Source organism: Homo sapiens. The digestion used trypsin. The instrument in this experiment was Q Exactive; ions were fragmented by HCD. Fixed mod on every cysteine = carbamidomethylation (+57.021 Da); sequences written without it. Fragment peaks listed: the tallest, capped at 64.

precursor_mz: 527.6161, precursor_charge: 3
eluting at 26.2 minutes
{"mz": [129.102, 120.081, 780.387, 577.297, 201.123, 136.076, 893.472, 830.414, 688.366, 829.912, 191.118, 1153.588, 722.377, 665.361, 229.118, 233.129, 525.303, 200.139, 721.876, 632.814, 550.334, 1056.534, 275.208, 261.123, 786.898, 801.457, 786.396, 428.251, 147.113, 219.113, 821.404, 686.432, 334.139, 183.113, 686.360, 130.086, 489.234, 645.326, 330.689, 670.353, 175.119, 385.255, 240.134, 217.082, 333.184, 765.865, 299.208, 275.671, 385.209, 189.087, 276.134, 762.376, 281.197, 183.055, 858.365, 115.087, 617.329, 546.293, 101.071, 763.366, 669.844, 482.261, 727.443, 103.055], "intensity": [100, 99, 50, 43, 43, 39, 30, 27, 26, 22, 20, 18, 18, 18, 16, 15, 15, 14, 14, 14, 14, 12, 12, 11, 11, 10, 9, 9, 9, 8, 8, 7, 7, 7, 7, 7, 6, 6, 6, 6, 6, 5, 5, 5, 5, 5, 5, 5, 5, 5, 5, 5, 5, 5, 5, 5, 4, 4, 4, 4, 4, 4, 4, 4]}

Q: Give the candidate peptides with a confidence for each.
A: AKVQ[+0.9840]PYLDDFQKK, confident, 99%

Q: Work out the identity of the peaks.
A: 101.071 immonium Q, 120.081 immonium F, 129.102 y1-H2O, 130.086 y1-NH3, 136.076 immonium Y, 147.113 y1, 183.113 b2-NH3, 200.139 b2, 201.123 internal VQ[+0.9840]-CO, 229.118 internal VQ[+0.9840], 233.129 internal PY-CO, 261.123 internal PY, 275.208 y2, 275.671 y4²⁺, 276.134 internal FQ, 281.197 b3-H2O, 299.208 b3, 333.184 y5²⁺, 385.255 y3-H2O, 428.251 b4, 489.234 internal VQ[+0.9840]PY, 525.303 b5, 550.334 y4, 577.297 y9²⁺, 632.814 y10-H2O²⁺, 665.361 y5, 670.353 b6-H2O, 688.366 b6, 762.376 y6-H2O, 763.366 y6-NH3, 780.387 y6, 801.457 b7, 893.472 y7, 1056.534 y8, 1153.588 y9

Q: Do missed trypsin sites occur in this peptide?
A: Cleavage was missed after K2 and K12, for a total of 2.

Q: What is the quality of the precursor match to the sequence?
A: The expected m/z is 527.6155, making the error +1.2 ppm.

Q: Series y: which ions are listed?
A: y1, y2, y4, y5, y6, y7, y8 and y9.